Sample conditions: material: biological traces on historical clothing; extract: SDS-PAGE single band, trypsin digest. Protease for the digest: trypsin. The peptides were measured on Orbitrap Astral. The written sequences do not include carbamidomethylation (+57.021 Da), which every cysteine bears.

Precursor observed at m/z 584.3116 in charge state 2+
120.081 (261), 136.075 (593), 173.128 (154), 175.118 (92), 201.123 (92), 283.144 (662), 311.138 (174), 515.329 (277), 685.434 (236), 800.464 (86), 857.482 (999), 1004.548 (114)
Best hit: YFGDGIGIAVR
Certainty: firm
Other contenders: none close
Theoretical neutral mass: 1166.6084 Da; Share of listed intensity explained: 93%; Backbone bonds with an ion: 6 of 10
Identified fragments:
m/z 857.482: y9
m/z 283.144: a2
m/z 136.075: Imm-Y
m/z 515.329: y5
m/z 120.081: Imm-F
m/z 685.434: y7
m/z 311.138: b2
m/z 1004.548: y10
m/z 175.118: y1
m/z 800.464: y8